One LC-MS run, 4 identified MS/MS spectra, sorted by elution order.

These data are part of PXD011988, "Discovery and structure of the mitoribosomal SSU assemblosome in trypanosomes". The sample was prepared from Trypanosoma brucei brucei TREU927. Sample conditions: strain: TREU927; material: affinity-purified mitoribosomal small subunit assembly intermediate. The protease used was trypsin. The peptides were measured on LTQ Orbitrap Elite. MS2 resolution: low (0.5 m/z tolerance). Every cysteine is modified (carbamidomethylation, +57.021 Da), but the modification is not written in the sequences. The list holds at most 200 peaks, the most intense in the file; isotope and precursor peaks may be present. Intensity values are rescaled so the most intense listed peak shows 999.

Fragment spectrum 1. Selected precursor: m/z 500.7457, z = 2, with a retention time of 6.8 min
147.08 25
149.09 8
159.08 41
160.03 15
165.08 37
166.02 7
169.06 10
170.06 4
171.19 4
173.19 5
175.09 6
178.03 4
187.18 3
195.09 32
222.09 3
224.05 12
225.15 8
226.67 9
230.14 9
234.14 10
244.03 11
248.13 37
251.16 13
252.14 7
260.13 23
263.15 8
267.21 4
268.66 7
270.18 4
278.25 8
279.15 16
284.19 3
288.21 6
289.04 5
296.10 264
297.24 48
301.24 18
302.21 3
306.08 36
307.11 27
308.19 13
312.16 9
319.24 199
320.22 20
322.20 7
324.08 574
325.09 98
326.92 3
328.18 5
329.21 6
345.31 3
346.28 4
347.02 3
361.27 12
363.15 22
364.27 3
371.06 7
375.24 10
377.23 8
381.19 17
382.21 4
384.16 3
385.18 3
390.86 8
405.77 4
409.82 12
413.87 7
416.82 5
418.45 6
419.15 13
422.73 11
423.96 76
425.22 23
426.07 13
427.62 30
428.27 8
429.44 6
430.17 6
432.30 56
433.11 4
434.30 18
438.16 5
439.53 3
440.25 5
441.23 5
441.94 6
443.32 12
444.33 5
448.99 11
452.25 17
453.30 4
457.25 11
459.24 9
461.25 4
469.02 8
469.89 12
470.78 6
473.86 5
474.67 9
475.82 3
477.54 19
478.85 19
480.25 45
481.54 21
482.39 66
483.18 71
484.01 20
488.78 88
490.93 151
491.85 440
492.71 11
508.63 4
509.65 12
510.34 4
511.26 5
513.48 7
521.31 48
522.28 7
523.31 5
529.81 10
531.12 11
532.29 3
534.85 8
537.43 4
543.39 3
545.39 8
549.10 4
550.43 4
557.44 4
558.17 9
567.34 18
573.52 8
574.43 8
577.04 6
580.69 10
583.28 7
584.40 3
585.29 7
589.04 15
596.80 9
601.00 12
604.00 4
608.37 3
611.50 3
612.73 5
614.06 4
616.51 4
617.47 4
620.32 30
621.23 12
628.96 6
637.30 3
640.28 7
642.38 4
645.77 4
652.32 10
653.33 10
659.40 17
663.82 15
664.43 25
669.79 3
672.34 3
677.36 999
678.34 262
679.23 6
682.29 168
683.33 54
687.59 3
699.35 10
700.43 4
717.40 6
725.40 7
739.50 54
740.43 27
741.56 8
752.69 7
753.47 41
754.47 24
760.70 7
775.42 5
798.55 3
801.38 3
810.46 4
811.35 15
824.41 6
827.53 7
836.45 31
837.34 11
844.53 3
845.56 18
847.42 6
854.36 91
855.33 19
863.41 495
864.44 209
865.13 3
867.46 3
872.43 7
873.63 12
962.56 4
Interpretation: HWGVSDATK, 99%
Explained peaks:
147.08 y1
159.08 imm W
248.13 y2
296.10 a2
306.08 b2-H2O
319.24 y3
324.08 b2
363.15 b3-H2O
364.27 b3-H2O isotope
432.30 y8²⁺
480.25 b4
491.85 parent-H2O²⁺
521.31 y5
522.28 y5 isotope
620.32 y6
621.23 y6 isotope
664.43 b6-H2O
677.36 y7
678.34 y7 isotope
682.29 b6
683.33 b6 isotope
753.47 b7
754.47 b7 isotope
836.45 b8-H2O
837.34 b8-H2O isotope
854.36 b8
855.33 b8 isotope
863.41 y8
864.44 y8 isotope

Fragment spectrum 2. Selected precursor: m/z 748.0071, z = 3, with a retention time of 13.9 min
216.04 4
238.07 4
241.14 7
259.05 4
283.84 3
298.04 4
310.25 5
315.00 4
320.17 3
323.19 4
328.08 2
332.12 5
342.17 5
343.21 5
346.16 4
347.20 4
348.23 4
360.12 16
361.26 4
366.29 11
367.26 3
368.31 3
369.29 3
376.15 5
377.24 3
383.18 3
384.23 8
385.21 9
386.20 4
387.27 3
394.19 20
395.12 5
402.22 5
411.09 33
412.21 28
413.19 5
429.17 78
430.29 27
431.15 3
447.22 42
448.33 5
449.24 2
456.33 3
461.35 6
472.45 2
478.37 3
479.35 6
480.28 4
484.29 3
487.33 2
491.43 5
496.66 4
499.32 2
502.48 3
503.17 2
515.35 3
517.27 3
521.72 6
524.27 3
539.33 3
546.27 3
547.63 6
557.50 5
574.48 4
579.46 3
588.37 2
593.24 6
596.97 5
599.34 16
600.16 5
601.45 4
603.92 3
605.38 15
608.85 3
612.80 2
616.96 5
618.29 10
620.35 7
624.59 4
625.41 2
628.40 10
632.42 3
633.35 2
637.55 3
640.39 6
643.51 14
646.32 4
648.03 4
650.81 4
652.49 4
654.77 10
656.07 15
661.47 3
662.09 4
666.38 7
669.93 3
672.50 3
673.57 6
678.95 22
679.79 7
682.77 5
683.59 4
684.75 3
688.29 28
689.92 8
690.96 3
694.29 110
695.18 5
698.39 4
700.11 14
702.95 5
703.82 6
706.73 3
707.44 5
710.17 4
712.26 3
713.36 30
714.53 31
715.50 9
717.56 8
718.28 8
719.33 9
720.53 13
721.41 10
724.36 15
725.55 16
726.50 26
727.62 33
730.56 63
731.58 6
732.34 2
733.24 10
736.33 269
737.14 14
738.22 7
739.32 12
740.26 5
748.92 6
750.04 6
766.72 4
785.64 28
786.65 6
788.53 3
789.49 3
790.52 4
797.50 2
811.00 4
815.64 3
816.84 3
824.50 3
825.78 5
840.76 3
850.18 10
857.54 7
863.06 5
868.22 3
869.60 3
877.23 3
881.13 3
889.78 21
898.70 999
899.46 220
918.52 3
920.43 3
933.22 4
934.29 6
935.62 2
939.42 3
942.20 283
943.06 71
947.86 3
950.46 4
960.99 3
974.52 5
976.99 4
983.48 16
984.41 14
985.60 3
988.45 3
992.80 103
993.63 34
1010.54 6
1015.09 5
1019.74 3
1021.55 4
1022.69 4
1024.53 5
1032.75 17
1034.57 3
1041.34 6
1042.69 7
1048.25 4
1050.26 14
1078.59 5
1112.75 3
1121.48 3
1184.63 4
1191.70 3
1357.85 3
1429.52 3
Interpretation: SGNTSPEAAAATAAGQHDNTTGGR, 90%
Explained peaks:
447.22 b5
448.33 b5 isotope
678.95 y14²⁺
694.29 y22-H2O³⁺
714.53 y15²⁺
726.50 b8-H2O
785.64 y17²⁺
898.70 y19²⁺
942.20 y20²⁺
992.80 y21²⁺

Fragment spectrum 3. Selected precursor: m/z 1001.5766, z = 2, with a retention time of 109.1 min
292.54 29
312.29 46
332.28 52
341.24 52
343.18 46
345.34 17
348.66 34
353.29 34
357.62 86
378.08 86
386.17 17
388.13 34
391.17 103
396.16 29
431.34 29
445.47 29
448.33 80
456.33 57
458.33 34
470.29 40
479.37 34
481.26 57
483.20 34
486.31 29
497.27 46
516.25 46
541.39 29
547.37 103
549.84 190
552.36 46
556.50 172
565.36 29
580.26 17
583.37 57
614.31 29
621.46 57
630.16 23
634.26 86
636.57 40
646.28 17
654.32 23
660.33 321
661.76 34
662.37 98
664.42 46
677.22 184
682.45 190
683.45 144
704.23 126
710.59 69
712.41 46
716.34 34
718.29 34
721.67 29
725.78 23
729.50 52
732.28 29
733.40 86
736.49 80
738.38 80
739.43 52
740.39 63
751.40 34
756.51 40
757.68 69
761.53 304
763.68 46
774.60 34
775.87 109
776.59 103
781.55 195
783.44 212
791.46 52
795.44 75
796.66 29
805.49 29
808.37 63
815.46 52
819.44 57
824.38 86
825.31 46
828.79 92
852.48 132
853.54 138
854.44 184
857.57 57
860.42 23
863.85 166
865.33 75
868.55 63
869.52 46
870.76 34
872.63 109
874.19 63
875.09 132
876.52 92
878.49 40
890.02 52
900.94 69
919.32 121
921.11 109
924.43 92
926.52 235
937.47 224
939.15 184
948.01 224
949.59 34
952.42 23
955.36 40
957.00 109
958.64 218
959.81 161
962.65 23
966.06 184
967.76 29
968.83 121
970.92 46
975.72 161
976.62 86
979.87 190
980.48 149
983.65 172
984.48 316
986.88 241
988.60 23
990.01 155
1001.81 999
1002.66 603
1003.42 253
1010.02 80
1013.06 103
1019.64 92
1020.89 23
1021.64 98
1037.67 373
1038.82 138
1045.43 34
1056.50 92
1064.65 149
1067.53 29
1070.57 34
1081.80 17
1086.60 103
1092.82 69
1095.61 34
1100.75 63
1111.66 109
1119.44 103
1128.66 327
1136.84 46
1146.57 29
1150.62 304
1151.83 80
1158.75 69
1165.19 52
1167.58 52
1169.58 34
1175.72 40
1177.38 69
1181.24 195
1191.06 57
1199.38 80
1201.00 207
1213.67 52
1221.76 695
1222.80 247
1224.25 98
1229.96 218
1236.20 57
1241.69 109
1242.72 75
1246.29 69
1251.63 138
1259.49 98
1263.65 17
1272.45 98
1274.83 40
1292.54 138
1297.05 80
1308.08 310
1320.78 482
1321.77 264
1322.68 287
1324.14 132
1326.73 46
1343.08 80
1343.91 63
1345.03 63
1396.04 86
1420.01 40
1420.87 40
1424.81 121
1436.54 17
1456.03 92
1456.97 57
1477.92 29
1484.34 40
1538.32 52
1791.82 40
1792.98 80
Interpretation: LPDVTGVVALYLTLVCIR, 99%
Explained peaks:
431.34 y3-NH3
448.33 y3
547.37 y4
565.36 b6-H2O
583.37 b6
660.33 y5
664.42 b7-H2O
682.45 b7
710.59 y12²⁺
761.53 y6
781.55 b8
852.48 b9
857.57 y7-NH3
1019.64 y8-H2O
1037.67 y8
1038.82 y8 isotope
1128.66 b11
1150.62 y9
1221.76 y10
1222.80 y10 isotope
1241.69 b12
1242.72 b12 isotope
1320.78 y11
1321.77 y11 isotope
1420.01 y12
1420.87 y12 isotope
1456.03 b14
1456.97 b14 isotope

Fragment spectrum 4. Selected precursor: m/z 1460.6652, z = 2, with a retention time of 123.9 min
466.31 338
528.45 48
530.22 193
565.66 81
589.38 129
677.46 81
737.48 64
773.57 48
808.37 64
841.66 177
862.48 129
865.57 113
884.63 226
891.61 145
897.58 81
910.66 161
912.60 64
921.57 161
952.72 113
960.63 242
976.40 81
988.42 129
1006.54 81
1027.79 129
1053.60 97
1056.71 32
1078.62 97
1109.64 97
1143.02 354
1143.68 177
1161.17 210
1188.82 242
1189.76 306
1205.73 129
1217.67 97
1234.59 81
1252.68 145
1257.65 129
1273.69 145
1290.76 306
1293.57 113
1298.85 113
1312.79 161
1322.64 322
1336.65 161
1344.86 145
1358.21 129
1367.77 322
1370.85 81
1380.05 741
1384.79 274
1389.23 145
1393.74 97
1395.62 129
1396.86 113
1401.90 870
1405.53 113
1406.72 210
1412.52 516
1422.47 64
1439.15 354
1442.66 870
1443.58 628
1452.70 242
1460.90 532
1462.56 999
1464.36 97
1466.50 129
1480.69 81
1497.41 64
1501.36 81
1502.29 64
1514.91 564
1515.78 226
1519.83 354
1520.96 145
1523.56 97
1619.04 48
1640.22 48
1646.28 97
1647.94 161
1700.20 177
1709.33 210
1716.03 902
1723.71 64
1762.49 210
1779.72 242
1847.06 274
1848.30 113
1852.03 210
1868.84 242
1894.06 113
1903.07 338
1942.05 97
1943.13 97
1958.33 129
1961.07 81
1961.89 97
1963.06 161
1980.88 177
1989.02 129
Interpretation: VLQWCCLNMSNLQMDGELYVDFGK, 99%
Explained peaks:
466.31 y4
841.66 y7
960.63 b7
1027.79 y9
1056.71 b8-H2O
1188.82 b9-NH3 or y20-H2O²⁺
1205.73 b9
1273.69 y11
1290.76 y21²⁺
1384.79 y12-NH3
1401.90 y12
1406.72 b11
1514.91 y13
1515.78 y13 isotope
1519.83 b12
1520.96 b12 isotope
1647.94 b13
1716.03 y15
1847.06 y16
1894.06 b15
1961.07 y17
1961.89 y17 isotope